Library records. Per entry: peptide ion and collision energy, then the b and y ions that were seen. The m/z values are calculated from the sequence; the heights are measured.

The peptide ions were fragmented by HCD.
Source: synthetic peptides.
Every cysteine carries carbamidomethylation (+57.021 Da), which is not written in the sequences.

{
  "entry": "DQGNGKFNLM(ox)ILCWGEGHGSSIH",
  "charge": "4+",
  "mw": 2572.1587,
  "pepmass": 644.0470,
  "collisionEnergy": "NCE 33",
  "MZ": [1339.585,1226.501,1121.504,1066.470,987.453,974.469,880.391,861.385,856.898,823.369,800.356,777.365,754.355,747.342,726.838,720.344,701.336,694.327,670.296,637.305,617.798,613.754,600.274,561.256,533.906,533.739,500.246,487.738,472.179,447.200,443.225,440.699,431.196,415.157,412.188,409.505,356.193,347.667,319.156,301.114,275.128,269.161,244.093,156.077],
  "int": [98,557,102,972,127,271,1826,498,84,371,291,393,175,199,792,330,68,1070,1592,744,100,2627,175,296,118,1454,1693,409,110,45,465,1041,454,161,190,95,317,630,411,708,92,510,4404,10000],
  "ion": ["y(12)","y(11)","b(10)","y(10)","y(17)^2+","b(9)","y(9)","b(8)","y(15)^2+","y(8)","y(14)^2+","y(21)^3+","b(13)^2+","b(7)","y(13)^2+","y(19)^3+","y(18)^3+","y(7)","y(12)^2+","y(6)","b(11)^2+","y(11)^2+","b(6)","b(10)^2+","y(14)^3+","y(10)^2+","y(5)","b(9)^2+","b(5)","y(12)^3+","y(4)","y(9)^2+","b(8)^2+","b(4)","y(8)^2+","y(11)^3+","y(3)","y(7)^2+","y(6)^2+","b(3)","y(8)^3+","y(2)","b(2)","y(1)"]
}

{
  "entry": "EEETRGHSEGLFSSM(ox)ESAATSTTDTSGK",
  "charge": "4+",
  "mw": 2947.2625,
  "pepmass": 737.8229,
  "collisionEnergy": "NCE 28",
  "MZ": [1126.522,1055.460,1055.439,1039.490,968.453,955.397,940.414,911.881,897.416,897.400,854.385,847.360,839.364,796.368,773.842,730.326,709.336,702.305,686.810,684.625,645.284,637.267,628.286,613.276,608.289,556.734,528.223,516.230,507.241,463.702,458.209,392.214,291.166,204.134,147.113],
  "int": [1068,1377,1377,3228,9360,2646,907,2637,10000,10000,1335,5122,3723,9287,4233,7046,8262,928,6709,1069,836,2163,2042,8569,4041,3127,984,907,2349,814,936,3289,2795,1873,3743],
  "ion": ["y(12)","y(21)^2+","b(9)","y(11)","y(10)","b(17)^2+","y(27)^3+","b(16)^2+","y(9)","y(26)^3+","y(25)^3+","b(15)^2+","b(7)","y(8)","b(14)^2+","b(13)^2+","y(7)","b(6)","b(12)^2+","b(19)^3+","b(5)","b(17)^3+","y(13)^2+","b(11)^2+","y(6)","b(10)^2+","b(9)^2+","b(14)^3+","y(5)","b(8)^2+","b(12)^3+","y(4)","y(3)","y(2)","y(1)"]
}

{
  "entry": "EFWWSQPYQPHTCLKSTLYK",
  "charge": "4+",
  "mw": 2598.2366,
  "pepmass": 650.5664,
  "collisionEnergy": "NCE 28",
  "MZ": [1347.709,1113.597,975.991,932.475,868.445,819.919,738.387,713.023,674.358,650.996,625.832,621.986,579.299,557.302,463.198,449.908,310.176,277.118,147.113],
  "int": [670,124,1440,364,10000,728,730,308,3289,2671,391,133,3999,140,562,149,379,905,789],
  "ion": ["y(11)","y(9)","y(16)^2+","y(15)^2+","y(14)^2+","y(13)^2+","y(12)^2+","y(17)^3+","y(11)^2+","y(16)^3+","y(10)^2+","y(15)^3+","y(14)^3+","y(9)^2+","b(3)","y(11)^3+","y(2)","b(2)","y(1)"]
}

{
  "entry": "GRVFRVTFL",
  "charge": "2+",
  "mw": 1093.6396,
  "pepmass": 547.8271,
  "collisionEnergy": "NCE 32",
  "MZ": [881.524,782.456,635.388,519.316,482.280,460.267,408.746,391.732,358.222,313.198,308.688,279.170,214.130,132.102],
  "int": [10000,6255,1121,670,3674,2419,2288,652,1088,867,3555,6611,2576,2781],
  "ion": ["y(7)","y(6)","y(5)","y(8)^2+","b(8)^2+","b(4)","b(7)^2+","y(6)^2+","b(6)^2+","b(3)","b(5)^2+","y(2)","b(2)","y(1)"]
}

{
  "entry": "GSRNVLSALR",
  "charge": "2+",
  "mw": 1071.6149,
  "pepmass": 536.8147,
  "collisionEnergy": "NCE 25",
  "MZ": [898.510,785.426,772.468,714.389,658.425,627.357,559.356,464.788,449.759,446.272,415.205,393.217,359.240,301.162,288.203,175.119],
  "int": [7344,2410,2527,716,1137,704,2820,644,639,2173,666,619,757,1960,527,10000],
  "ion": ["b(9)","b(8)","y(7)","b(7)","y(6)","b(6)","y(5)","y(8)^2+","b(9)^2+","y(4)","b(4)","b(8)^2+","y(3)","b(3)","y(2)","y(1)"]
}

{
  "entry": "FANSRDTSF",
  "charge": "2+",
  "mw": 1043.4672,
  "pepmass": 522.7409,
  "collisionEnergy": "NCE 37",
  "MZ": [897.406,879.396,826.369,792.363,712.326,691.316,625.294,576.289,333.156,253.118,219.113,166.086],
  "int": [6567,1200,10000,861,2443,990,506,336,361,1615,2036,4524],
  "ion": ["y(8)","b(8)","y(7)","b(7)","y(6)","b(6)","y(5)","b(5)","b(3)","y(2)","b(2)","y(1)"]
}

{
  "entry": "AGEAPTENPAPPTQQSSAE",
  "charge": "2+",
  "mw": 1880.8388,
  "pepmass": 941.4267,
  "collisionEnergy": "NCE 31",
  "MZ": [1361.633,1233.575,1226.565,1112.522,1035.474,1015.469,944.432,938.421,867.384,847.379,770.332,656.289,649.279,527.246,521.220,426.198,393.162,329.146,306.130,258.108,219.098,148.060,129.066],
  "int": [146,158,285,520,184,313,10000,2028,279,335,710,817,131,96,310,176,205,651,99,932,598,499,181],
  "ion": ["b(14)","b(13)","y(12)","y(11)","b(11)","y(10)","y(9)","b(10)","b(9)","y(8)","b(8)","b(7)","y(6)","b(6)","y(5)","b(5)","y(4)","b(4)","y(3)","b(3)","y(2)","y(1)","b(2)"]
}

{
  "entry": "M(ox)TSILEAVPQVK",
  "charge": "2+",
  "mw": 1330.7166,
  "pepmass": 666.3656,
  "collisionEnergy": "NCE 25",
  "MZ": [1184.688,1086.550,1083.641,996.609,958.491,883.525,861.439,770.441,762.370,691.333,641.398,592.848,570.361,562.291,542.324,498.808,471.293,449.206,442.266,374.240,336.122,249.090,246.181,147.113],
  "int": [277,65,2500,1700,28,6006,1014,4509,778,498,2939,14,1724,946,27,30,10000,1440,171,147,890,5396,387,566],
  "ion": ["y(11)","b(10)","y(10)","y(9)","b(9)","y(8)","b(8)","y(7)","b(7)","b(6)","y(6)","y(11)^2+","y(5)","b(5)","y(10)^2+","y(9)^2+","y(4)","b(4)","y(8)^2+","y(3)","b(3)","b(2)","y(2)","y(1)"]
}

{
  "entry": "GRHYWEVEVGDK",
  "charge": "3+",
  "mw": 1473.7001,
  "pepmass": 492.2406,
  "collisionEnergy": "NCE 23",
  "MZ": [961.463,928.442,829.374,775.383,700.331,664.805,646.341,607.291,578.780,562.767,547.272,529.246,514.252,481.235,464.725,418.230,415.191,351.189,350.669,323.674,319.161,262.140,257.630,214.130,176.098,147.113],
  "int": [583,298,1371,4421,891,1755,4670,753,1109,1100,5337,3767,3081,2390,4792,3047,10000,2820,6382,926,1622,318,795,226,415,1566],
  "ion": ["y(8)","b(7)","b(6)","y(7)","b(5)","b(11)^2+","y(6)","b(10)^2+","b(9)^2+","y(9)^2+","y(5)","b(8)^2+","b(4)","y(8)^2+","b(7)^2+","y(4)","b(6)^2+","b(3)","b(5)^2+","y(6)^2+","y(3)","y(2)","b(4)^2+","b(2)","b(3)^2+","y(1)"]
}

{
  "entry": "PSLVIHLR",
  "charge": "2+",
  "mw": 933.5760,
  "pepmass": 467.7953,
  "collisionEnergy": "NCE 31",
  "MZ": [837.531,750.498,647.388,637.414,538.346,425.262,419.269,397.245,375.753,319.211,298.176,288.203,269.677,185.092,175.119],
  "int": [10000,5674,317,7144,7148,2971,696,889,586,552,2432,968,442,3557,1632],
  "ion": ["y(7)","y(6)","b(6)","y(5)","y(4)","y(3)","y(7)^2+","b(4)","y(6)^2+","y(5)^2+","b(3)","y(2)","y(4)^2+","b(2)","y(1)"]
}